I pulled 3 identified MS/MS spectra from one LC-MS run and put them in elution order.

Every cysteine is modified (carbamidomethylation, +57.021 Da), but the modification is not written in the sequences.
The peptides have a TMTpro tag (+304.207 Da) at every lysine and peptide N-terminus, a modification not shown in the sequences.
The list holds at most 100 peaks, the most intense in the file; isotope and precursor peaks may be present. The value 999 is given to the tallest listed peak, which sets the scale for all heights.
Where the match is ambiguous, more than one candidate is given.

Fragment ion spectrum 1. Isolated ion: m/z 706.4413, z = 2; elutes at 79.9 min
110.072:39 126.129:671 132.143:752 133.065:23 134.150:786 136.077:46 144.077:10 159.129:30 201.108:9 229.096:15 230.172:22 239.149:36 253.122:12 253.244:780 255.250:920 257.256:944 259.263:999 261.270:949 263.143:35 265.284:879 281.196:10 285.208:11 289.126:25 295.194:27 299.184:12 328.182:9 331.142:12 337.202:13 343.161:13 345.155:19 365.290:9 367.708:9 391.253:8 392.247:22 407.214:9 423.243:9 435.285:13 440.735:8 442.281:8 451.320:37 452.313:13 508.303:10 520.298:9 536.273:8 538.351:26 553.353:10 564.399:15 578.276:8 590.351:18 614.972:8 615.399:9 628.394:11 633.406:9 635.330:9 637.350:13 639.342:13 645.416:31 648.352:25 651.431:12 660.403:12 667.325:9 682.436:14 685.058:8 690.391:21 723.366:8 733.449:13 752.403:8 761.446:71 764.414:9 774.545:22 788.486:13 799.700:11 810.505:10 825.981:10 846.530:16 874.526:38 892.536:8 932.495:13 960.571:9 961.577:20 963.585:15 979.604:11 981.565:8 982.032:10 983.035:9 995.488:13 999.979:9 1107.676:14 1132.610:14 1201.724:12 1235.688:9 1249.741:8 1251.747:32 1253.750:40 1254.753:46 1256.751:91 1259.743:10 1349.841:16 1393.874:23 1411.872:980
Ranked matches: {"SAGAGIISK": "highly likely, 90%"}
What each peak is:
451.320	y1+
538.351	y2+
651.431	y3+
392.247	b1+
520.298	b3+
648.352	b5+
761.446	b6+
874.526	b7+
961.577	b8+
435.285	a2+
733.449	a6+
846.530	a7+
1411.872	precursor+
126.129	tag reporter
132.143	tag reporter
134.150	tag reporter

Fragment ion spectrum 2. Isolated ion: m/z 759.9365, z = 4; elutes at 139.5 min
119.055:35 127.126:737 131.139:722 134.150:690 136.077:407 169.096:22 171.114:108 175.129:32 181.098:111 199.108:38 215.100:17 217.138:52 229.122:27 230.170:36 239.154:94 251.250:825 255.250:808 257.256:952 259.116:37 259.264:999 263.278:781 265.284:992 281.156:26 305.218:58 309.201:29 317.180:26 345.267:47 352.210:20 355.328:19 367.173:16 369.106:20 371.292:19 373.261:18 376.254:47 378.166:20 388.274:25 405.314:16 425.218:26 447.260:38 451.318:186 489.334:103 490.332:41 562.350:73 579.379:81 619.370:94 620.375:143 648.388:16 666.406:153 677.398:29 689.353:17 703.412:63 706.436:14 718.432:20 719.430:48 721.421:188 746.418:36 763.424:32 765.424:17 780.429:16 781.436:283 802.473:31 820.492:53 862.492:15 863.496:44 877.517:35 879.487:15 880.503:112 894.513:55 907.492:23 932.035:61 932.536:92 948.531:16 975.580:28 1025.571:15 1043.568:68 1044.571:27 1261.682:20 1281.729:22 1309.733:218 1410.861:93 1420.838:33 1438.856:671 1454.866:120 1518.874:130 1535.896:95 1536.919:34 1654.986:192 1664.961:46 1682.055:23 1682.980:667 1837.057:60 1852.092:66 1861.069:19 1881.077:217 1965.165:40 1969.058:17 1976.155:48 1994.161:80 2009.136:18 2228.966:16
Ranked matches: {"ALMTVGKEPFPTIYVDSQK": "almost certain, 99%"}
What each peak is:
451.318	y1+
579.379	y2+
666.406	y3+
781.436	y4+
880.503	y5+
1043.568	y6+
376.254	b1+
489.334	b2+
620.375	b3+
721.421	b4+
820.492	b5+
877.517	b6+
1438.856	b8+
1535.896	b9+
1682.980	b10+
1881.077	b12+
1994.161	b13+
562.350	y2-NH3+
763.424	y4-H2O+
862.492	y5-H2O+
703.412	b4-H2O+
802.473	b5-H2O+
1420.838	b8-H2O+
1518.874	b9-NH3+
1664.961	b10-H2O+
932.035	b12-H2O++
932.536	b12-NH3++
1976.155	b13-H2O+
1410.861	a8+
1654.986	a10+
378.166	internal YVD
619.370	internal GKE
689.353	internal PTIYVD
136.077	Imm-Y
127.126	tag reporter
131.139	tag reporter
134.150	tag reporter
1044.571	y6+ isotope

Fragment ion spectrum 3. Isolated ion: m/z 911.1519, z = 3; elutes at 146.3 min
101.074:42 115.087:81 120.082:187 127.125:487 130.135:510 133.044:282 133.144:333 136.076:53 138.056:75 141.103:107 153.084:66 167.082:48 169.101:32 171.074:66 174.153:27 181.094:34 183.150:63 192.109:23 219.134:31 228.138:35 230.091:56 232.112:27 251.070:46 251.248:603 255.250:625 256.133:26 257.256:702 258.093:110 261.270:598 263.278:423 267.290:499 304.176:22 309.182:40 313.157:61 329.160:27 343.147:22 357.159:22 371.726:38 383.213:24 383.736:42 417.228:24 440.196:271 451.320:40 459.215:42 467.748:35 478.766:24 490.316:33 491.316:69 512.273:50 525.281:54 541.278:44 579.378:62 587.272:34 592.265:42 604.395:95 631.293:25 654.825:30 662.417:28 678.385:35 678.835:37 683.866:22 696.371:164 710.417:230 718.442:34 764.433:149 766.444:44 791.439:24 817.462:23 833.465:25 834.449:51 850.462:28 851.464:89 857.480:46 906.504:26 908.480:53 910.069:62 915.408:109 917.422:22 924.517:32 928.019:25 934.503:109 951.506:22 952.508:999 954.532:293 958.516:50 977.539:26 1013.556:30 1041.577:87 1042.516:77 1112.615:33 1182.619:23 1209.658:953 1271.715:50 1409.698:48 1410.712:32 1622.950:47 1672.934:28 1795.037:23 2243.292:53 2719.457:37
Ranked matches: {"SVLCSTPCVTIPASPFMQK": "almost certain, 99%"}
What each peak is:
451.320	y1+
579.378	y2+
710.417	y3+
857.480	y4+
954.532	y5+
1041.577	y6+
1112.615	y7+
1209.658	y8+
491.316	b2+
604.395	b3+
764.433	b4+
851.464	b5+
952.508	b6+
1409.698	b10+
833.465	b5-H2O+
934.503	b6-H2O+
924.517	a6+
357.159	internal PCV
631.293	internal PASPFM
120.082	Imm-F
133.044	Imm-C(cam)
127.125	tag reporter
130.135	tag reporter
133.144	tag reporter
1410.712	b10+ isotope

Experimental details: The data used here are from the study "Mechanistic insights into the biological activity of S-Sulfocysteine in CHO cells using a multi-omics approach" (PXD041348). Sample: Cricetulus griseus. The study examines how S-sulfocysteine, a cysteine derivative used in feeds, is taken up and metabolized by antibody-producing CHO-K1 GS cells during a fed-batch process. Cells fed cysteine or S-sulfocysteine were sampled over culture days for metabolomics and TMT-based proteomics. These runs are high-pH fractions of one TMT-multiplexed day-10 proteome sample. Sample conditions: run type: fraction series; strain: CHO-K1 GS; material: cells; extract: tryptic peptides, high pH reversed-phase fraction; fraction: fraction 4. Peptides were generated by digestion with trypsin. Acquisition instrument: timsTOF Pro.